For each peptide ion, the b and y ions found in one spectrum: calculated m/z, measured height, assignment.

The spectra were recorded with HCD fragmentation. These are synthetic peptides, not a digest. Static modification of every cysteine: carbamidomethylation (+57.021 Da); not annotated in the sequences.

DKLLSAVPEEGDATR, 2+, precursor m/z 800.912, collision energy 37
(874.3901,9999) y8
(1131.5277,5200) y11
(347.2037,4799) y3
(357.2133,3798) b3
(244.1292,3401) b2
(1244.6117,2400) y12
(1044.4956,2199) y10
(175.1190,2099) y1
(973.4585,2099) y9
(519.2521,1800) y5
(648.2947,1500) y6
(470.2973,1100) b4
(1357.6958,700) y13
(628.3665,500) b6
(276.1666,400) y2
(777.3373,300) y7
(437.6987,200) y8²⁺
(462.2307,200) y4
(557.3293,200) b5
(727.4349,200) b7
(743.3990,100) y14²⁺

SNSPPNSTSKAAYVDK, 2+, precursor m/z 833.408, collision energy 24
(689.3541,9999) y13²⁺
(732.8701,3300) y14²⁺
(262.1397,1899) y2
(1280.6481,1200) y12
(361.2082,900) y3
(147.1128,700) y1
(524.2715,700) y4
(202.0822,600) b2
(289.1143,500) b3
(595.3086,300) y5
(640.8277,300) y12²⁺
(1069.5524,300) y10
(1142.5437,300) b12
(1404.6754,300) b14
(597.2627,200) b6
(666.3457,200) y6
(1183.5953,200) y11
(1377.7009,200) y13

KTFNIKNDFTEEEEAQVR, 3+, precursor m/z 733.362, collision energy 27
(860.4108,9999) y7
(731.3682,8100) y6
(989.4534,7201) y8
(602.3256,6401) y5
(1090.5011,5097) y9
(473.2831,4399) y4
(605.3168,3501) b10²⁺
(669.8381,3000) b11²⁺
(175.1190,2900) y1
(734.3594,2800) b12²⁺
(1352.5964,2199) y11
(402.2459,1800) y3
(554.7929,1800) b9²⁺
(854.4128,1800) y14²⁺
(863.4020,1700) b14²⁺
(1237.5696,1600) y10
(481.2587,1400) b8²⁺
(274.1874,1300) y2
(491.2613,1200) b4
(797.8708,1200) y13²⁺
(798.8807,1200) b13²⁺
(1108.5786,1100) b9

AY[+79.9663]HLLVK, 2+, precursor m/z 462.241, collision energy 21
(777.3695,9999) b6
(147.1128,9599) y1
(678.3011,7997) b5
(246.1812,5297) y2
(609.4083,4899) y5
(315.0740,4099) b2
(426.7226,3999) y6²⁺
(565.2170,3999) b4
(452.1330,3401) b3
(359.2653,3100) y3
(472.3493,2300) y4
(305.2078,1600) y5²⁺
(389.1884,300) b6²⁺
(852.4379,300) y6
(339.6542,200) b5²⁺

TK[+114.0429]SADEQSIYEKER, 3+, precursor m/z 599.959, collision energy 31
(727.8416,9999) y12²⁺
(724.3624,7797) y5
(924.4785,4399) y7
(561.2991,2700) y4
(837.4465,2600) y6
(432.2565,1999) y3
(344.1928,1800) b2
(175.1190,1600) y1
(684.3255,1500) y11²⁺
(591.2935,1400) y9²⁺
(746.3315,1400) b6
(362.6848,1000) y5²⁺
(419.2269,1000) y6²⁺
(648.8069,1000) y10²⁺
(1052.5371,1000) y8
(617.2889,900) b5
(961.4221,900) b8
(373.6694,800) b6²⁺
(481.2147,700) b8²⁺
(309.1481,600) b5²⁺
(431.2249,600) b3
(437.6987,600) b7²⁺
(462.7429,600) y7²⁺
(848.9105,500) y13²⁺
(874.3901,500) b7
(1074.5062,500) b9
(216.6319,400) y3²⁺
(304.1616,400) y2

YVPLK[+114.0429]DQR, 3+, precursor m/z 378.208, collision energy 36
(303.1775,9999) y2
(773.4265,3300) y5
(660.3423,2700) y4
(175.1190,1800) y1
(418.2045,1400) y3
(263.1390,400) b2
(435.7432,300) y6²⁺
(387.2169,100) y5²⁺

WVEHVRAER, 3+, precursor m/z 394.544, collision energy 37
(175.1190,9999) y1
(384.2172,9501) y6²⁺
(498.2727,8500) y8²⁺
(448.7385,6899) y7²⁺
(375.1987,3999) y3
(439.7352,2700) b7²⁺
(315.6877,2199) y5²⁺
(304.1616,1000) y2
(266.1535,800) y4²⁺
(286.1550,700) b2
(630.3682,600) y5
(531.2997,300) y4
(767.4271,300) y6

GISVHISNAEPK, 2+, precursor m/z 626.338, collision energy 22
(244.1656,9999) y2
(541.2855,8900) y10²⁺
(1008.5109,8900) b10
(895.4632,6298) y8
(448.2352,5097) y8²⁺
(645.3203,4699) y6
(758.4043,4099) y7
(607.3562,3401) b6
(494.2722,2900) b5
(497.7694,2400) y9²⁺
(258.1448,1400) b3
(1081.5636,1300) y10
(879.4683,1000) b9
(171.1128,800) b2
(558.2882,600) y5
(994.5316,600) y9
(357.2133,500) b4
(373.2082,500) y3
(597.8275,500) y11²⁺
(694.3882,500) b7
(147.1128,300) y1
(444.2453,300) y4
(808.4312,300) b8
(553.2855,200) b11²⁺

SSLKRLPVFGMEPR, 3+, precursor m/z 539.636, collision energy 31
(272.1717,9999) y2
(736.3447,7201) y6
(589.2762,6401) y5
(665.3766,4499) y11²⁺
(721.9186,3701) y12²⁺
(673.3685,3200) b12²⁺
(441.2820,2700) b8²⁺
(175.1190,2400) y1
(514.8162,1500) b9²⁺
(601.3292,1500) y10²⁺
(175.0713,1400) b2
(532.2548,1100) y4
(881.5567,1100) b8
(368.6760,1000) y6²⁺
(685.4355,900) b6
(835.4131,900) y7
(343.2214,700) b6²⁺
(401.2143,700) y3
(391.7478,600) b7²⁺
(543.3269,600) b10²⁺
(932.4658,600) y8
(572.3515,500) b5
(608.8472,500) b11²⁺
(466.7366,400) y8²⁺
(286.6794,300) b5²⁺
(523.2786,300) y9²⁺
(266.6310,200) y4²⁺

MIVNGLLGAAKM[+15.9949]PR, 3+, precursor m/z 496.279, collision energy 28
(621.8530,9999) y12²⁺
(245.1318,4899) b2
(746.3978,4299) y7
(572.3188,3100) y11²⁺
(515.2973,3000) y10²⁺
(678.3950,2199) y13²⁺
(859.4818,2099) y8
(430.2446,1200) y8²⁺
(618.3392,1200) y5
(547.3021,700) y4
(272.1717,600) y2
(373.7025,600) y7²⁺
(419.2071,600) y3
(689.3763,600) y6
(344.2002,400) b3
(1029.5874,300) y10
(175.1190,100) y1
(972.5659,100) y9

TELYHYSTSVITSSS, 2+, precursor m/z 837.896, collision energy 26
(1294.6313,9999) b11
(1181.5474,8500) b10
(698.3432,6298) b12²⁺
(381.1616,5800) y4
(193.0819,5400) y2
(647.8193,3401) b11²⁺
(280.1139,3200) y3
(591.2773,3100) b10²⁺
(1082.4789,3000) b9
(494.2457,2400) y5
(1395.6791,2300) b12
(807.3672,1899) b6
(995.4469,1500) b8
(231.0975,1300) b2
(644.3038,1300) b5
(541.7431,1200) b9²⁺
(781.3938,1100) y8
(894.3992,900) b7
(344.1816,500) b3
(106.0499,400) y1
(593.3141,400) y6
(741.8592,400) b13²⁺
(1482.7111,400) b13

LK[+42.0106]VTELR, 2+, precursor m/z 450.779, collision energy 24
(617.3617,9999) y5
(284.1969,4699) b2
(518.2933,3200) y4
(787.4672,2700) y6
(394.2372,1500) y6²⁺
(288.2030,1200) y2
(383.2653,900) b3
(417.2456,300) y3
(175.1190,200) y1
(613.3555,200) b5